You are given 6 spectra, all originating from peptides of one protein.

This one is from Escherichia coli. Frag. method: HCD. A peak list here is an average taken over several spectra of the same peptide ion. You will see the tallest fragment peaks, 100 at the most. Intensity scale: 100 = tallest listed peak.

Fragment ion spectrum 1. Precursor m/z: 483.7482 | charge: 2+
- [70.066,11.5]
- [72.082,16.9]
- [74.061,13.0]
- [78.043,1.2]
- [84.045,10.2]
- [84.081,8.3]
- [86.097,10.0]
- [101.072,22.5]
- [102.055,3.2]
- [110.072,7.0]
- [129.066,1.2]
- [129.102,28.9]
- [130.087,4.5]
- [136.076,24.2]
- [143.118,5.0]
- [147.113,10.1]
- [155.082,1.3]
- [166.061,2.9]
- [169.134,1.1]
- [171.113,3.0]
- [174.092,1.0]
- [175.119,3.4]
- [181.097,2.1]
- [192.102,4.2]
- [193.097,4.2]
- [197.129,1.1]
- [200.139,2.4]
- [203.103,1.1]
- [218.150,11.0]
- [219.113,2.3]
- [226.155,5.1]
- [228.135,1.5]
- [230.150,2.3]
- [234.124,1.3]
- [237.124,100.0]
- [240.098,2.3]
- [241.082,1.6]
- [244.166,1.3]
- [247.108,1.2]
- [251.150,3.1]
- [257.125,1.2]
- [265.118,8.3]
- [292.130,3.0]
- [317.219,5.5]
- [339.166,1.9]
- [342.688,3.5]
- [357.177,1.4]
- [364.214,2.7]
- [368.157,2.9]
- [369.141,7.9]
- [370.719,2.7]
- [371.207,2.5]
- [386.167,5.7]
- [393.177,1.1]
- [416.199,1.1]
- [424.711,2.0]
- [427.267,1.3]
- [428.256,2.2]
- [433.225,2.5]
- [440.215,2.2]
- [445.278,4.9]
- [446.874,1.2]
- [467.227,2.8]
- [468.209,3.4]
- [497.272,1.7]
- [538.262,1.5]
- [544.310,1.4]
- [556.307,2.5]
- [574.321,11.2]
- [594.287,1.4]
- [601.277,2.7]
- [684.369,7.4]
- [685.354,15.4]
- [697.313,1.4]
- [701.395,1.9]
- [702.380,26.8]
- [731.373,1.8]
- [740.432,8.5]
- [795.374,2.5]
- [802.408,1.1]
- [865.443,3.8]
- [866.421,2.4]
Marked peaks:
- y_1 +K, 147.11
- y_2 +A, 218.15
- y_3 +V, 317.22
- y_4 +Q, 445.28
- y_5 +Q(deam), 574.32
- y_6 +Q, 702.38
- y_7 +Y, 865.44
- y_7(2+), 433.23
- b_2 +TY, 265.12
- b_3 +Q, 393.18
- y_1-H2O, 129.10
- y_1-NH3, 130.09
- y_2-H2O, 200.14
- y_4-H2O, 427.27
- y_6-NH3, 685.35
- y_7-NH3(2+), 424.71
- b_2-H2O, 247.11
- a_1, 74.06
- a_2, 237.12
- VA-CO internal, 143.12
- VA internal, 171.11
- QV internal, 228.14
- YQ internal, 292.13
- Q(deam)QV internal, 357.18
- QQ(deam)Q internal, 386.17
- Imm-V, 72.08
- Imm-Q-NH3, 84.05
- Imm-K-NH3, 84.08
- Imm-Q, 101.07
- Imm-Y, 136.08
Likeliest peptide: TYQQ(deam)QVAK
Confidence: confident

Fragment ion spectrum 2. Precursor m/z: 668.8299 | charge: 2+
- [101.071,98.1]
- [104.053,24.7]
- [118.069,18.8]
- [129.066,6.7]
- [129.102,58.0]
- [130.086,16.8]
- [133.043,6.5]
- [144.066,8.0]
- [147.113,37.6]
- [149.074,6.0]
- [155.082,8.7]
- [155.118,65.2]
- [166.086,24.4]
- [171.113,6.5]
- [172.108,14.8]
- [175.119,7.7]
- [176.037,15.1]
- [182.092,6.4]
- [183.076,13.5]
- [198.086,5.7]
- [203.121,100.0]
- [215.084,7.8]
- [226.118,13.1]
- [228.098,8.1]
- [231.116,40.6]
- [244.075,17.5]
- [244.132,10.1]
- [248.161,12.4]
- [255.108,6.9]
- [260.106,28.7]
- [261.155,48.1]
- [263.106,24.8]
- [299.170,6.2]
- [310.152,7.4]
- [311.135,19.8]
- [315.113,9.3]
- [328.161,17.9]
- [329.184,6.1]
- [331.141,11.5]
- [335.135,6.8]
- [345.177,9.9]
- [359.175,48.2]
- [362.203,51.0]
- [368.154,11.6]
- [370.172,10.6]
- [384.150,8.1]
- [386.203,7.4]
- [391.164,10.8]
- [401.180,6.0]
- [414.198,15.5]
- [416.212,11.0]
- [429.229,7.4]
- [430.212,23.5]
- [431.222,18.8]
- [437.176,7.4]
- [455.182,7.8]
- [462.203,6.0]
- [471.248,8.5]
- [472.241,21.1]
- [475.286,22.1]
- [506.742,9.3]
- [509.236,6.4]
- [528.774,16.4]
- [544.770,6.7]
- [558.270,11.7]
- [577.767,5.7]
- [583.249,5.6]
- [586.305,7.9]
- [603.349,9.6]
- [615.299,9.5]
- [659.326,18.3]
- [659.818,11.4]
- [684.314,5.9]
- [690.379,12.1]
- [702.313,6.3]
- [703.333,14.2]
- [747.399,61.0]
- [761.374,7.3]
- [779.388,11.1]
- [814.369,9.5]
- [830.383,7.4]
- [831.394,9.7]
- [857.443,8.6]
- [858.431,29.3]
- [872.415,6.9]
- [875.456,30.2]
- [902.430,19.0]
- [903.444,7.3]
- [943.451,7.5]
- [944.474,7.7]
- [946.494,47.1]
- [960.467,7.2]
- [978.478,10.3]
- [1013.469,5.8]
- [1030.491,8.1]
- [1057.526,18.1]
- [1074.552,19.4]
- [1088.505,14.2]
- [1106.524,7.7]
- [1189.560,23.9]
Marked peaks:
- y_1 +K, 147.11
- y_2 +N, 261.16
- y_3 +T, 362.20
- y_7, 779.39
- y_9 +AQ, 978.48
- b_2 +VM, 231.12
- b_3 +Q, 359.18
- b_4 +A, 430.21
- b_5 +Q, 558.27
- b_8 +GSQ, 830.38
- y_1-H2O, 129.10
- y_1-NH3, 130.09
- y_2-NH3, 244.13
- y_3-NH3, 345.18
- y_7-H2O, 761.37
- y_9-H2O, 960.47
- y_10-H2O(2+), 544.77
- b_7-H2O, 684.31
- a_2, 203.12
- prec-H2O(2+), 659.82
- QAQ internal, 328.16
- MQA internal, 331.14
- QGSQ internal, 401.18
- Imm-Q, 101.07
- Imm-M, 104.05
Likeliest peptide: VMQAQGSQL(diox)TNK
Confidence: confident

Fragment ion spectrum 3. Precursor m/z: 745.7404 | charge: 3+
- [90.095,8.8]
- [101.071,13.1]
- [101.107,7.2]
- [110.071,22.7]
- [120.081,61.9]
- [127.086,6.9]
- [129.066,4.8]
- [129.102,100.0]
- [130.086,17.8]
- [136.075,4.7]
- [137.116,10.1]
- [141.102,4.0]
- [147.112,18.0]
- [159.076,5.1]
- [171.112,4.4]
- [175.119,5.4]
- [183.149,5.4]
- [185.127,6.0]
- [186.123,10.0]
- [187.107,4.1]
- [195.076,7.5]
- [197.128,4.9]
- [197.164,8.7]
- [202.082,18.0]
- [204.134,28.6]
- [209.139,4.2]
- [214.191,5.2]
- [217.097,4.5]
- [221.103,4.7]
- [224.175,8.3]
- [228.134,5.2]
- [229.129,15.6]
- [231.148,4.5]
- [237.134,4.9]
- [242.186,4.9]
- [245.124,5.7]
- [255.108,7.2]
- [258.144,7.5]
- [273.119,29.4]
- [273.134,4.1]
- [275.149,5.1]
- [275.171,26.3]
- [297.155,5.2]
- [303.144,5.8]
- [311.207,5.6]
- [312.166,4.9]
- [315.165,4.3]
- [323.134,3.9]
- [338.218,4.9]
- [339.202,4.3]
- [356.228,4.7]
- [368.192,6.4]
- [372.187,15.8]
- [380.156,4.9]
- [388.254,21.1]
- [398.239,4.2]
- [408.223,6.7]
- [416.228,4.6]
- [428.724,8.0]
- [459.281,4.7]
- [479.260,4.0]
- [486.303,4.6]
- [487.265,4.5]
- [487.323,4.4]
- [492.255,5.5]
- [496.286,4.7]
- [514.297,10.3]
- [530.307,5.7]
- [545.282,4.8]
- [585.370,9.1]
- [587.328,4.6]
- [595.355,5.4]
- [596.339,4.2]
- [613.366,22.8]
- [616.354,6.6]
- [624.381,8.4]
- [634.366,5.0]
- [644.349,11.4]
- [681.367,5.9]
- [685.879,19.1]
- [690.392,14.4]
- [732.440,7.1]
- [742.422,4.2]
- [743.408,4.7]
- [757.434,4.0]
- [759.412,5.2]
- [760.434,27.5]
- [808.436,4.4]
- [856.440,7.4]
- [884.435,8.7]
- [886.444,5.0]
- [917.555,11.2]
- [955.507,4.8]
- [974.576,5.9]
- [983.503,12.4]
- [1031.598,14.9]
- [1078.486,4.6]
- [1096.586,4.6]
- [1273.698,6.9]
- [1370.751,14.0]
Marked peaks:
- y_1 +K, 147.11
- y_2 +G, 204.13
- y_3 +A, 275.17
- y_4 +I, 388.25
- y_5 +V, 487.32
- y_6 +H, 624.38
- b_2 +KL, 242.19
- b_3 +N, 356.23
- b_5 +SA, 514.30
- b_6 +V, 613.37
- b_7 +F, 760.43
- y_1-H2O, 129.10
- y_1-NH3, 130.09
- y_2-H2O, 186.12
- y_2-NH3, 187.11
- y_3-NH3, 258.14
- b_2-H2O, 224.18
- b_3-H2O, 338.22
- b_3-NH3, 339.20
- b_5-H2O, 496.29
- b_6-H2O, 595.36
- b_6-NH3, 596.34
- b_7-H2O, 742.42
- b_7-NH3, 743.41
- a_1, 101.11
- a_2, 214.19
- a_5, 486.30
- a_6, 585.37
- a_7, 732.44
- NSA-H2O internal, 255.11
- NSA internal, 273.12
- LNS-H2O internal, 297.16
- LNS internal, 315.17
- NSAV internal, 372.19
- Imm-Q, 101.07
- Imm-H, 110.07
- Imm-F, 120.08
Likeliest peptide: KLNSAVFPGGQGGPLM(cam)HVIAGK
Confidence: fairly confident

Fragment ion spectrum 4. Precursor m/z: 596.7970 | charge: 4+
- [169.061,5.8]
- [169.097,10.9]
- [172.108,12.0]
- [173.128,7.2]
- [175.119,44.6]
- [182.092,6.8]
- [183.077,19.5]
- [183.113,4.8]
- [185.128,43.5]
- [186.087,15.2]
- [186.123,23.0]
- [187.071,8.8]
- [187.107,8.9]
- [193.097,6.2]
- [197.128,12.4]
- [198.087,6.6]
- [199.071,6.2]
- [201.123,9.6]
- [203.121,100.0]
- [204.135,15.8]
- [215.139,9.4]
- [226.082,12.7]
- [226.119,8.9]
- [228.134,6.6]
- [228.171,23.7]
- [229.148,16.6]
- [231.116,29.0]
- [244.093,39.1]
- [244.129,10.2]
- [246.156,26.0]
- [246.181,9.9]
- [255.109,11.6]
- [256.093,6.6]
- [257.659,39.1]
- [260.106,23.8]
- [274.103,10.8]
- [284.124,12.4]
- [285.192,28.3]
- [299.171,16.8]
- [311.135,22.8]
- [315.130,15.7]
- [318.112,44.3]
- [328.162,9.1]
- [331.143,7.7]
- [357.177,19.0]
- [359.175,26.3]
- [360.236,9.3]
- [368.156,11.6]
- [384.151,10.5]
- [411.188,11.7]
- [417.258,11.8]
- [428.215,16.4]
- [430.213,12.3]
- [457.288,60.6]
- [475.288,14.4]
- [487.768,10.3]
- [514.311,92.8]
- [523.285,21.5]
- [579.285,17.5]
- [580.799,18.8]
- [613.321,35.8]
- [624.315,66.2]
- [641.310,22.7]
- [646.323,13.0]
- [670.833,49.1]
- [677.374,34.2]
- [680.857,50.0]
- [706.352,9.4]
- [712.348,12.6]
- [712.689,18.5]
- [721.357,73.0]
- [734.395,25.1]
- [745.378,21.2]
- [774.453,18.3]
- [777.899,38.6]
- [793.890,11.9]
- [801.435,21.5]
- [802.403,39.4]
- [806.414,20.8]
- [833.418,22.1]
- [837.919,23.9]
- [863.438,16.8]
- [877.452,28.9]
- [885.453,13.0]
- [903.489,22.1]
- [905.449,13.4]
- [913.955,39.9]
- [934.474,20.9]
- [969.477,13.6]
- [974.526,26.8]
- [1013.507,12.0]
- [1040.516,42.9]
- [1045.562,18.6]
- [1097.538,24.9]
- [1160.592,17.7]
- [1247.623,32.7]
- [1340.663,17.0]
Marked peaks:
- y_1 +R, 175.12
- y_3 +GK, 360.24
- y_4 +P, 457.29
- y_4(2+), 229.15
- y_6 +GY, 677.37
- y_7 +E, 806.41
- y_8 +A, 877.45
- y_9 +Y, 1040.52
- y_11 +NK(cm), 1340.66
- y_11(2+), 670.83
- y_12(2+) +T, 721.36
- y_13(2+) +L, 777.90
- y_15(2+) +SQ, 885.45
- y_16(2+) +G, 913.96
- y_18(2+) +AQ, 1013.51
- b_2 +VM, 231.12
- b_3 +Q, 359.18
- b_4 +A, 430.21
- y_3-NH3(2+), 172.11
- y_12-H2O(2+), 712.35
- y_14-NH3(2+), 833.42
- y_16-NH3(2+), 905.45
- y_17-NH3(2+), 969.48
- a_2, 203.12
- QAQ internal, 328.16
- MQA internal, 331.14
Likeliest peptide: VMQAQGSQLTNK(cm)YAEGYPGKR
Confidence: confident

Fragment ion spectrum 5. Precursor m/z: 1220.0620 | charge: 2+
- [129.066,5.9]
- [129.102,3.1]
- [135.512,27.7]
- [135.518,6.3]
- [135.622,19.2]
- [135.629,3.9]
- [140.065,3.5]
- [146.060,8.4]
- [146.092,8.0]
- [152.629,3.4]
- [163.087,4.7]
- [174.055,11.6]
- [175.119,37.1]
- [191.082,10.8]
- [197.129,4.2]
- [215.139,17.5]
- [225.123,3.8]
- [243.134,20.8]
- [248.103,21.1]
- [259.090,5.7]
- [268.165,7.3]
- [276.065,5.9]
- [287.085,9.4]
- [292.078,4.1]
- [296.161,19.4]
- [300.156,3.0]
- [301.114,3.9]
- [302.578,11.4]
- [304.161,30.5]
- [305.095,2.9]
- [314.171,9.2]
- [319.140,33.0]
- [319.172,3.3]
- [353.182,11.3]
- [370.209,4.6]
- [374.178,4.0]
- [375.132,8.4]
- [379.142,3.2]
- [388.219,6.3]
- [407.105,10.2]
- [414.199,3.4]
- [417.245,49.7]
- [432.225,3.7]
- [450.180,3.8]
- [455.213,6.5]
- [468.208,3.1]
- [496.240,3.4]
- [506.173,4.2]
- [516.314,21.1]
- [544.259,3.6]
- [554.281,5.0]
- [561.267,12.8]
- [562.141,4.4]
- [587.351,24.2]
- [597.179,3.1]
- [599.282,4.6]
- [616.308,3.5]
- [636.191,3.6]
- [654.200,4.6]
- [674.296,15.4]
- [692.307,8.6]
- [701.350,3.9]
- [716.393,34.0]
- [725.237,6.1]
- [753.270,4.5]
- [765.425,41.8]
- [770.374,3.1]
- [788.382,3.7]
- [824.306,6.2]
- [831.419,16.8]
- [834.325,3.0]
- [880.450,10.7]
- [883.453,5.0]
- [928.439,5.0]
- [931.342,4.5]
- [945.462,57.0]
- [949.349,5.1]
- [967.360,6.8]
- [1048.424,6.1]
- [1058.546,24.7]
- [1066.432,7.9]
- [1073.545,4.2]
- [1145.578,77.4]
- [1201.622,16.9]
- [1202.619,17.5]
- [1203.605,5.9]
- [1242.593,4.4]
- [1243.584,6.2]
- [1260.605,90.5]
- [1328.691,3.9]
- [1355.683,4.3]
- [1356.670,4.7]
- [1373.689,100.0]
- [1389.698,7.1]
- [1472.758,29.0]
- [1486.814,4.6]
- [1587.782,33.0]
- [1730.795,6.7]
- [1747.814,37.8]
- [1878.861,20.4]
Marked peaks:
- y_1 +R, 175.12
- y_2 +E, 304.16
- y_3 +I, 417.25
- y_4 +V, 516.31
- y_5 +A, 587.35
- y_6 +E, 716.39
- y_7 +D, 831.42
- y_8 +N, 945.46
- y_9 +I, 1058.55
- y_10 +S, 1145.58
- y_11 +D, 1260.61
- y_12 +L, 1373.69
- y_13 +V, 1472.76
- y_14 +D, 1587.78
- y_15 +C(cam), 1747.81
- y_16 +M, 1878.86
- b_2 +EL, 243.13
- b_3 +A, 314.17
- b_5 +GW(kyn), 561.27
- b_6 +M, 692.31
- b_8 +C(cam)D, 967.36
- b_9 +V, 1066.43
- y_8-NH3, 928.44
- y_11-H2O, 1242.59
- y_11-NH3, 1243.58
- y_12-H2O, 1355.68
- y_12-NH3, 1356.67
- y_15-NH3, 1730.80
- b_2-H2O, 225.12
- b_3-H2O, 296.16
- b_4-H2O, 353.18
- b_6-H2O, 674.30
- b_7-H2O, 834.33
- b_8-H2O, 949.35
- b_9-H2O, 1048.42
- a_2, 215.14
- AG internal, 129.07
- GW(kyn) internal, 248.10
- C(cam)D internal, 276.07
- MC(cam) internal, 292.08
- EAV internal, 300.16
- AGW(kyn) internal, 319.14
- C(cam)DV internal, 375.13
- GW(kyn)M internal, 379.14
- MC(cam)D internal, 407.11
- LAGW(kyn) internal, 432.23
- AGW(kyn)M internal, 450.18
- MC(cam)DV internal, 506.17
- W(kyn)MC(cam)D internal, 597.18
Likeliest peptide: ELAGW(kyn)MC(cam)DVLDSINDEAVIER
Confidence: confident

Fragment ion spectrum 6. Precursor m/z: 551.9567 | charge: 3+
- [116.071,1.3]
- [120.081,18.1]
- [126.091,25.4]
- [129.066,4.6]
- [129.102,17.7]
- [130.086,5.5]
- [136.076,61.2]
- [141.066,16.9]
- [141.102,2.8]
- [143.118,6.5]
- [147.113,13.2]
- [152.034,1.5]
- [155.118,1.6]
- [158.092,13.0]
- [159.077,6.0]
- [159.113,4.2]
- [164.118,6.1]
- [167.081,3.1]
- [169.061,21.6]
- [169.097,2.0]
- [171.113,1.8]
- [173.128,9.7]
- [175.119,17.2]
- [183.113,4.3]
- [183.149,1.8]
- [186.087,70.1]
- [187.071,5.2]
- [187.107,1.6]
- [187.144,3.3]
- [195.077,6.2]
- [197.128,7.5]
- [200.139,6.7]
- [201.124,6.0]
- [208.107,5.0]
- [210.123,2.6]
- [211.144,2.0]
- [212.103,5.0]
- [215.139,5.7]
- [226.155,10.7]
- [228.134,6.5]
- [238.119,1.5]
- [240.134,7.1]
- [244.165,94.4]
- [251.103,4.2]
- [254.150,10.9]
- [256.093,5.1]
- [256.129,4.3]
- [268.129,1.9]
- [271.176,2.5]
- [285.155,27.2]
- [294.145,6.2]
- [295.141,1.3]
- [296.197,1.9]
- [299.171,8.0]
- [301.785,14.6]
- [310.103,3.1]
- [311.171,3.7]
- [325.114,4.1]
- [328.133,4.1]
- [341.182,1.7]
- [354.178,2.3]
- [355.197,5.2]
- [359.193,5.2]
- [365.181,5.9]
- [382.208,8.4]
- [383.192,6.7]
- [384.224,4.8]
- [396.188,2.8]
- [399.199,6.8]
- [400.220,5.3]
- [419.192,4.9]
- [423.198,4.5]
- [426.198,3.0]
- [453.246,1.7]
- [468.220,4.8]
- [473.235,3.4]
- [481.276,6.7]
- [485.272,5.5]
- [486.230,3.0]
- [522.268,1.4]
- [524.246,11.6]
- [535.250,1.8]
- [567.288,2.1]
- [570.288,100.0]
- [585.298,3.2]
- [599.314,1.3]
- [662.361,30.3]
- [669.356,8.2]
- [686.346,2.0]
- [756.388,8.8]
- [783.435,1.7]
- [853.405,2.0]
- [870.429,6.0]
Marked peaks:
- y_1 +K, 147.11
- y_2 +P, 244.17
- y_3 +D, 359.19
- y_4 +N, 473.24
- y_5 +P, 570.29
- y_6 +V, 669.36
- y_7 +S, 756.39
- y_8 +N, 870.43
- b_2 +AN, 186.09
- b_3 +I, 299.17
- b_4 +T, 400.22
- y_1-H2O, 129.10
- y_1-NH3, 130.09
- y_2-H2O, 226.16
- y_3-H2O, 341.18
- y_8-NH3, 853.41
- b_2-NH3, 169.06
- b_4-H2O, 382.21
- b_4-NH3, 383.19
- b_5-H2O, 481.28
- a_2, 158.09
- a_3, 271.18
- SV-CO internal, 159.11
- SV-H2O internal, 169.10
- TV-CO internal, 173.13
- TV-H2O internal, 183.11
- SV internal, 187.11
- IT-CO internal, 187.14
- VP internal, 197.13
- NI-CO internal, 200.14
- TV internal, 201.12
- PN internal, 212.10
- IT internal, 215.14
- NI internal, 228.13
- VPN internal, 311.17
- VPND internal, 426.20
Likeliest peptide: ANITVNK(carb)NSVPNDPK
Confidence: confident

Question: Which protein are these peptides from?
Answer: Serine hydroxymethyltransferase (glyA, P0A825).

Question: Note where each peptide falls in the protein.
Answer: VMQAQGSQLTNK (43-54), VMQAQGSQLTNKYAEGYPGKR (43-63), KLNSAVFPGGQGGPLMHVIAGK (251-272), TYQQQVAK (286-293), ANITVNKNSVPNDPK (340-354), ELAGWMCDVLDSINDEAVIER (381-401).

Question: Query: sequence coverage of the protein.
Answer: They cover 87 of 417 residues (21%).